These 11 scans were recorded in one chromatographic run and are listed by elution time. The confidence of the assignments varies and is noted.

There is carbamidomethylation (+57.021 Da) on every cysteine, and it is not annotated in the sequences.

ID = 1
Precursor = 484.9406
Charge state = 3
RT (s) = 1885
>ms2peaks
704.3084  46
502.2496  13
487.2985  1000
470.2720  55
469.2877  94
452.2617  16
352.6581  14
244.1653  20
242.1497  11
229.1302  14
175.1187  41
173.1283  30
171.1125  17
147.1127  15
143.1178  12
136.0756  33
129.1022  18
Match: no confident match

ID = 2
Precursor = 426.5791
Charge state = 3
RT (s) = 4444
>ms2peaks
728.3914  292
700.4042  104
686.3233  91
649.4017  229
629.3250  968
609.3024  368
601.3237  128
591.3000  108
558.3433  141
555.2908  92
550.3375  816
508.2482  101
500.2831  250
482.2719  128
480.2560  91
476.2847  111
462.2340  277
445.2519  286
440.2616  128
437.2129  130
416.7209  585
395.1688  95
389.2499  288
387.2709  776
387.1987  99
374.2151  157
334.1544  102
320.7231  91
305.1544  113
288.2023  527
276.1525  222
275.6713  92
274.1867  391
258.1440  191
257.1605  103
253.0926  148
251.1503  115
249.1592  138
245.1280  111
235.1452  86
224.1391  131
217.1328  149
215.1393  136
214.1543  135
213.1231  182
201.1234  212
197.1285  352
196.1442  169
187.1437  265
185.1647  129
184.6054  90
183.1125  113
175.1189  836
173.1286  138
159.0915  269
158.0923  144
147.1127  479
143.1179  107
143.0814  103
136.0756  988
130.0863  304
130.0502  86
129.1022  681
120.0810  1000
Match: ERTLEVYLVR
Certainty: confident, 99%
Close rivals: none in contention
From protein: Ubiquitin carboxyl-terminal hydrolase 15 (USP15, Q9Y4E8)
Peak assignments: {"136.0756": "Imm-Y", "629.3250": "b(5)", "175.1189": "y(1)", "550.3375": "y(4)", "387.2709": "y(3)", "274.1867": "y(2)", "728.3914": "b(6)", "500.2831": "b(4)", "649.4017": "y(5)", "158.0923": "y(1)-NH3", "482.2719": "b(4)-H2O", "257.1605": "y(2)-NH3", "387.1987": "b(3)", "275.6713": "y(4)^2"}

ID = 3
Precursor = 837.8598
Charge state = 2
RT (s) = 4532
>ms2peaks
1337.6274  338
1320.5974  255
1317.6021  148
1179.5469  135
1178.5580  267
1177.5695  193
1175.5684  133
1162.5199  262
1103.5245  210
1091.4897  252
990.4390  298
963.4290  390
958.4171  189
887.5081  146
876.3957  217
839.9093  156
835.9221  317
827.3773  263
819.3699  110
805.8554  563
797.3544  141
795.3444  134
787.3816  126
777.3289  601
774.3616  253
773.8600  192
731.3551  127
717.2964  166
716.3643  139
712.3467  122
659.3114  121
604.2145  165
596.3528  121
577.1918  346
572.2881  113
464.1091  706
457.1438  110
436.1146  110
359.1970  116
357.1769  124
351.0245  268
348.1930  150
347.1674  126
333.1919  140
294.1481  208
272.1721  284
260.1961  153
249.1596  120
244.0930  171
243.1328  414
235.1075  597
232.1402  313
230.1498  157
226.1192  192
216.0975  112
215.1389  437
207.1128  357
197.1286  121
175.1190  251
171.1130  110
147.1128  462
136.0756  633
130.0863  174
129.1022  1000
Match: GM(+15.99)DHFLYGLSDEM(+15.99)K
Certainty: probable, 90%
Close rivals: none in contention
From protein: Presequence protease, mitochondrial (PITRM1, Q5JRX3)
Peak assignments: {"129.1022": "y(1)-H2O", "136.0756": "Imm-Y", "777.3289": "y(7)-H2O", "805.8554": "precursor-CH4SO^2", "147.1128": "y(1)", "1337.6274": "y(11)-H2O", "294.1481": "y(2)", "958.4171": "y(8)", "130.0863": "y(1)-NH3", "717.2964": "b(6)", "604.2145": "b(5)", "230.1498": "y(2)-CH4SO", "795.3444": "y(7)", "731.3551": "y(7)-CH4SO", "457.1438": "b(4)"}

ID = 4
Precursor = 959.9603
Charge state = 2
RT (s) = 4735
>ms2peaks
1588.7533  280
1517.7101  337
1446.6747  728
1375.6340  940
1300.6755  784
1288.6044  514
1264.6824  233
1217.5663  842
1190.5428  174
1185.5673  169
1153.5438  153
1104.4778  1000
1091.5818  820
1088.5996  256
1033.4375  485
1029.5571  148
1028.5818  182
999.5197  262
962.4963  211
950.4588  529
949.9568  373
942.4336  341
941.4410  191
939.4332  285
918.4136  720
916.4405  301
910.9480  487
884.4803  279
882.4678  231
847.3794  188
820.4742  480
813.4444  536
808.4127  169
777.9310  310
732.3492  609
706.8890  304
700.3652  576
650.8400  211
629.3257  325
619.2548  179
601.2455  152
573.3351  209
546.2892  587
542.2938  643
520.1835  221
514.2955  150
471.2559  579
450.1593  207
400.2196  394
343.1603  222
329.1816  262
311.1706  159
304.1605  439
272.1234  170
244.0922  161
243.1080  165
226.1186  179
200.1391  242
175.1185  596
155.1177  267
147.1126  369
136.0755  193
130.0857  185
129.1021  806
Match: TSDSEVPDVESREDLIK
Certainty: probable, 90%
Close rivals: none in contention
From protein: Protein phosphatase 1 regulatory subunit 21 (PPP1R21, Q6ZMI0)
Peak assignments: {"129.1021": "y(1)-H2O", "1300.6755": "y(11)", "700.3652": "y(12)^2", "147.1126": "y(1)", "1088.5996": "y(9)", "520.1835": "b(5)", "650.8400": "y(11)^2", "130.0857": "y(1)-NH3", "619.2548": "b(6)", "808.4127": "y(14)^2", "601.2455": "b(6)-H2O"}

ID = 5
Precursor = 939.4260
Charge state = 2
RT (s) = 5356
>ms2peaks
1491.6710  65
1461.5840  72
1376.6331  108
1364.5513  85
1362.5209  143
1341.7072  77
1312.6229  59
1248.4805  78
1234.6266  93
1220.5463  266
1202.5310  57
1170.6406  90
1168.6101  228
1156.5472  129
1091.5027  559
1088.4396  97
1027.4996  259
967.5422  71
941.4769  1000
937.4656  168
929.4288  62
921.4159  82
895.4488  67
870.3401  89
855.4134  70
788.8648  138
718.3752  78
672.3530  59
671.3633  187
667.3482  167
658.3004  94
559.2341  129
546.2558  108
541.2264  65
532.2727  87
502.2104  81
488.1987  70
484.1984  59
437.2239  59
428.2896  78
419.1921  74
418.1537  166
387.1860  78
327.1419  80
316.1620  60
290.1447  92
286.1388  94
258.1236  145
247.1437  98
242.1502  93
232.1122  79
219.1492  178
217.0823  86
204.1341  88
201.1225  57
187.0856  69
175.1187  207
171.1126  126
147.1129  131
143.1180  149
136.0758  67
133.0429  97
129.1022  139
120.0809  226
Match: AVDTDGVEPM(+15.99)ESVLEDR
Certainty: confident, 99%
Close rivals: none in contention
From protein: Glutamyl-tRNA(Gln) amidotransferase subunit C, mitochondrial (GATC, O43716)
Peak assignments: {"1091.5027": "y(9)", "1220.5463": "y(10)", "1027.4996": "y(9)-CH4SO", "175.1187": "y(1)", "143.1180": "a(2)", "559.2341": "b(6)", "1156.5472": "y(10)-CH4SO", "171.1126": "b(2)", "546.2558": "y(9)^2", "1376.6331": "y(12)", "658.3004": "b(7)", "286.1388": "b(3)", "290.1447": "y(2)", "532.2727": "y(4)", "502.2104": "b(5)", "387.1860": "b(4)", "718.3752": "y(6)", "419.1921": "y(3)", "541.2264": "b(6)-H2O", "1491.6710": "y(13)", "484.1984": "b(5)-H2O", "1202.5310": "y(10)-H2O"}

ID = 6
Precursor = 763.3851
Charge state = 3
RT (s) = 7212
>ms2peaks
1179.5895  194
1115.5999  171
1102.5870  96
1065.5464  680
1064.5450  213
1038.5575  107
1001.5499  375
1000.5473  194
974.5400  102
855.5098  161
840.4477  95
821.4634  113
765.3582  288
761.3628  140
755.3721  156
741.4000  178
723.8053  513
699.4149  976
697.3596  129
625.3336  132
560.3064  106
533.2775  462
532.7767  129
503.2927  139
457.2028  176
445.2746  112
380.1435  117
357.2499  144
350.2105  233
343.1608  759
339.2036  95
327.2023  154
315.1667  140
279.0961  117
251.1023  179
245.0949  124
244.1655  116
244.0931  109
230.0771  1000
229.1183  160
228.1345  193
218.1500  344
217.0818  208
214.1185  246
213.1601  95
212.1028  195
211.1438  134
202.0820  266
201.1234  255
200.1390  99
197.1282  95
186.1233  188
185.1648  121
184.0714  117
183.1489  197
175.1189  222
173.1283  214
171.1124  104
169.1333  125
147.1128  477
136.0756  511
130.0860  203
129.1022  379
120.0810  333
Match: SEYTQPTPIQCQGVPVALSGR
Certainty: probable, 90%
Close rivals: none in contention
From protein: ATP-dependent RNA helicase DDX42 (DDX42, Q86XP3)
Peak assignments: {"699.4149": "y(7)", "136.0756": "Imm-Y", "350.2105": "y(7)^2", "175.1189": "y(1)", "217.0818": "b(2)", "741.4000": "y(14)^2", "855.5098": "y(9)", "503.2927": "y(5)", "380.1435": "b(3)", "840.4477": "y(16)^2"}

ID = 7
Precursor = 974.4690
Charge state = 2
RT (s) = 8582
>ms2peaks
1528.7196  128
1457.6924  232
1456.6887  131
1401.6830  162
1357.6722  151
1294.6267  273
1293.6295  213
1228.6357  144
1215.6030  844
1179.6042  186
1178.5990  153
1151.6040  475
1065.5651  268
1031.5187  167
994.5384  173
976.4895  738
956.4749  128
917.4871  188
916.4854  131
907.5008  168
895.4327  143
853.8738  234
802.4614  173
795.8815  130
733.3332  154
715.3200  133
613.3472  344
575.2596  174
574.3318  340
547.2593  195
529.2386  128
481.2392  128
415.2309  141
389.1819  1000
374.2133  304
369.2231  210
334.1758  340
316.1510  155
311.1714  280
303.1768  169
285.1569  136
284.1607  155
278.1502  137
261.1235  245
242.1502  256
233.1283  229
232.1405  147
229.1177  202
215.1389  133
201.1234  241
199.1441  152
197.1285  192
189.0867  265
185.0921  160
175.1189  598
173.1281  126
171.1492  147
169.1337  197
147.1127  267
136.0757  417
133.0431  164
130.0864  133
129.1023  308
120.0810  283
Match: SAPYQWPSPEAGIELM(+15.99)R
Certainty: probable, 90%
Close rivals: none in contention
From protein: Actin filament-associated protein 1-like 2 (AFAP1L2, Q8N4X5)
Peak assignments: {"1215.6030": "y(11)", "175.1189": "y(1)", "1151.6040": "y(11)-CH4SO", "136.0757": "Imm-Y", "1031.5187": "y(9)", "1401.6830": "y(12)", "733.3332": "b(6)", "895.4327": "y(15)^2", "715.3200": "b(6)-H2O", "529.2386": "b(5)-H2O"}

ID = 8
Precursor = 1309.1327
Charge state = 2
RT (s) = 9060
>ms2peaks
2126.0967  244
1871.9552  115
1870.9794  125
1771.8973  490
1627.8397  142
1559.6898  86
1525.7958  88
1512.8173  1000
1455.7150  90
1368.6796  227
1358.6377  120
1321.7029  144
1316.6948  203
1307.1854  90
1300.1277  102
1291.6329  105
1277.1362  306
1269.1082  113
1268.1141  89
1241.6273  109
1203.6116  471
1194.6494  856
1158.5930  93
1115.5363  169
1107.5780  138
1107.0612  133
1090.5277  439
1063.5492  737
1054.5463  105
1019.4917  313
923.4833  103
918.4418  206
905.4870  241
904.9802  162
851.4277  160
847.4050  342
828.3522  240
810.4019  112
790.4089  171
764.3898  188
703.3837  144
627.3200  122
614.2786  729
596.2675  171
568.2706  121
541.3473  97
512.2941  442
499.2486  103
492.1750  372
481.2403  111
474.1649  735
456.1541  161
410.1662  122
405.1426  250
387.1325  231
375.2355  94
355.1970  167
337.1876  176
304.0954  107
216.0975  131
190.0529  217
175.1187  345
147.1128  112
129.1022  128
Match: (+42.01)-M(+15.99)NTSPGTVGSDPVILATAGYDHTVR
Certainty: confident, 99%
Close rivals: none in contention
From protein: Target of rapamycin complex subunit LST8 (MLST8, Q9BVC4)
Peak assignments: {"1512.8173": "y(14)", "1063.5492": "y(21)^2", "474.1649": "b(4)-H2O", "1771.8973": "y(17)", "1203.6116": "y(11)", "512.2941": "y(4)", "1090.5277": "y(10)", "492.1750": "b(4)", "175.1187": "y(1)", "847.4050": "y(7)", "1019.4917": "y(9)", "1277.1362": "precursor-CH4SO^2", "405.1426": "b(3)", "2126.0967": "y(21)", "828.3522": "b(8)-H2O", "387.1325": "b(3)-H2O", "190.0529": "b(1)", "918.4418": "y(8)", "1316.6948": "y(12)", "355.1970": "int(PGTV)", "1627.8397": "y(15)", "1107.0612": "y(22)^2", "216.0975": "int(NT)", "1870.9794": "y(18)", "627.3200": "y(5)", "304.0954": "b(2)", "1054.5463": "y(21)-H2O^2", "499.2486": "int(PGTVGS)", "1300.1277": "precursor-H2O^2", "375.2355": "y(3)"}

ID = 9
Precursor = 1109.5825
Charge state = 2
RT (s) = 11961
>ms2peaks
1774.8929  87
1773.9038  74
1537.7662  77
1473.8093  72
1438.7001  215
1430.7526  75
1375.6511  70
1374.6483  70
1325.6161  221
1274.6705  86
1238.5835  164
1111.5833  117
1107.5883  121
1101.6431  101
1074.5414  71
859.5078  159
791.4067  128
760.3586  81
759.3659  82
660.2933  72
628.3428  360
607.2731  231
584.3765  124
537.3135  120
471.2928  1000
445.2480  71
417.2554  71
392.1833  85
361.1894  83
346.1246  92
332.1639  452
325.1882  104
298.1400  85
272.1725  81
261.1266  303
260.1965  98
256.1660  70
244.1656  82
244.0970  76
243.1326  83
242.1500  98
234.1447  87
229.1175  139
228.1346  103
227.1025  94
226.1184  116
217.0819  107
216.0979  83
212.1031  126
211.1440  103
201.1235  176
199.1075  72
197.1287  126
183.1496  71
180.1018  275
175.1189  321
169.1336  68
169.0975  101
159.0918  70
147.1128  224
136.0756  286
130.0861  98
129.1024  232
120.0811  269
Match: IM(+15.99)ALGNEDGSIEIFQIPNLK
Certainty: confident, 99%
Close rivals: none in contention
From protein: Gem-associated protein 5 (GEMIN5, Q8TEQ6)
Peak assignments: {"471.2928": "y(4)", "332.1639": "b(3)", "261.1266": "b(2)", "120.0811": "Imm-F", "129.1024": "y(1)-H2O", "147.1128": "y(1)", "859.5078": "y(7)", "197.1287": "b(2)-CH4SO", "584.3765": "y(5)", "325.1882": "int(IPN)", "242.1500": "int(ALG)", "130.0861": "y(1)-NH3", "260.1965": "y(2)", "1774.8929": "y(16) isotope", "1773.9038": "y(16)", "445.2480": "b(4)", "417.2554": "a(4)"}

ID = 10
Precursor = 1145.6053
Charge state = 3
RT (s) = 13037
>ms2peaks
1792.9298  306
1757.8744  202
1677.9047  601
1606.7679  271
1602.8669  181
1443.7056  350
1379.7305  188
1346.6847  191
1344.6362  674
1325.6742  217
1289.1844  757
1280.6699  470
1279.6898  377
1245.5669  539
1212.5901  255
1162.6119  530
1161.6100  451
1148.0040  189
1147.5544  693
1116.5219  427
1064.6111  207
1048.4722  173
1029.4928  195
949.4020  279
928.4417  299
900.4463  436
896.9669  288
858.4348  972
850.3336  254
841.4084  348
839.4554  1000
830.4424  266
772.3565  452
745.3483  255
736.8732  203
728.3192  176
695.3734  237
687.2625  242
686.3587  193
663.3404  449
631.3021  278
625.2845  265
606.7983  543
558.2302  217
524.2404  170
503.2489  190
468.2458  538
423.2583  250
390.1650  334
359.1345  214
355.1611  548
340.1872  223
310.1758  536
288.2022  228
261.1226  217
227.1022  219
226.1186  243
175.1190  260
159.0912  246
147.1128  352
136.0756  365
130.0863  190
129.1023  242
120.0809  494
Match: YPELQNLPQELFAVDPTTVSQGLKDEVLYK
Certainty: likely, 75%
Close rivals: PYELQNLPQELFAVDPTTVSQGLKDEVLYK, unlikely, 10%
The order of two neighbouring residues is in doubt.
Peak assignments (top candidate): {"839.4554": "y(15)^2", "858.4348": "b(7)", "1289.1844": "y(23)^2", "1677.9047": "y(15)", "355.1611": "int(PQE)", "468.2458": "int(PELQ)", "310.1758": "y(2)", "120.0809": "Imm-F", "1280.6699": "y(23)-NH3^2", "1279.6898": "y(11)", "136.0756": "Imm-Y", "147.1128": "y(1)", "841.4084": "b(7)-NH3", "390.1650": "b(3)", "1792.9298": "y(16)", "896.9669": "y(16)^2", "631.3021": "b(5)", "830.4424": "y(15)-H2O^2", "1212.5901": "b(10)", "745.3483": "b(6)", "423.2583": "y(3)", "226.1186": "int(PQ)", "129.1023": "y(1)-H2O", "695.3734": "int(PELQNL)", "340.1872": "int(PEL)", "227.1022": "int(PE)", "261.1226": "b(2)", "1325.6742": "b(11)", "1757.8744": "b(15)", "503.2489": "b(4)", "130.0863": "y(1)-NH3", "728.3192": "b(6)-NH3"}

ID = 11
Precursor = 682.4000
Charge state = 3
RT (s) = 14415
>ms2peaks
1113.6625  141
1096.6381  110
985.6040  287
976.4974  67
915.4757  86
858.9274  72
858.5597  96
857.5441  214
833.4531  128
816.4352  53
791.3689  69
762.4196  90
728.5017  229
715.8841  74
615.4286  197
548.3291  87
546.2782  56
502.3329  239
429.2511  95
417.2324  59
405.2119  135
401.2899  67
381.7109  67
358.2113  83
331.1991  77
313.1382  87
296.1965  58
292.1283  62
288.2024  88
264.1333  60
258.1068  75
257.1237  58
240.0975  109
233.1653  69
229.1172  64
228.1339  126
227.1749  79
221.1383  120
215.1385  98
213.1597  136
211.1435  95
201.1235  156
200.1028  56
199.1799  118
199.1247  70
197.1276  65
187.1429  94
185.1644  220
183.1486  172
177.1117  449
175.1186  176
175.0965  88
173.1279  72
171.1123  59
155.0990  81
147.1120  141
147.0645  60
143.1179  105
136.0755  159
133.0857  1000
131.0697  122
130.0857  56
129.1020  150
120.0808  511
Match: QYLPIFAVQQELLTIIR
Certainty: confident, 99%
Close rivals: none in contention
From protein: Pre-mRNA-splicing factor ATP-dependent RNA helicase PRP16 (DHX38, Q92620)
Peak assignments: {"120.0808": "Imm-F", "985.6040": "y(8)", "502.3329": "y(4)", "728.5017": "y(6)", "857.5441": "y(7)", "175.1186": "y(1)", "136.0755": "Imm-Y", "1113.6625": "y(9)", "405.2119": "b(3)", "833.4531": "b(7)", "1096.6381": "y(9)-NH3", "429.2511": "int(PIFA)", "762.4196": "b(6)", "288.2024": "y(2)", "548.3291": "y(9)-H2O^2", "358.2113": "int(PIF)", "401.2899": "y(3)", "292.1283": "b(2)", "264.1333": "a(2)", "816.4352": "b(7)-NH3"}

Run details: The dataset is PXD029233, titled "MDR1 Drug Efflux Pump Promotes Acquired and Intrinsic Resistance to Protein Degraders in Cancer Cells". Source species: Homo sapiens. The study asks how cancer cells acquire resistance to PROTAC protein degraders. Total proteomes of degrader-resistant cancer cell lines, such as MZ1-resistant SUM159 cells, were compared with parental cells to identify resistance mechanisms, which pointed to the drug efflux pump MDR1. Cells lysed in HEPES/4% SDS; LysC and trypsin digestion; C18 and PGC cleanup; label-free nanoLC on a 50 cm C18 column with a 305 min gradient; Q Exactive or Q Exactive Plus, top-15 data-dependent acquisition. The sample: strain: SUM159; material: cancer cells; resistance: MZ1-resistant; extract: total proteome. The enzyme used for digestion was trypsin. Fragmented by HCD.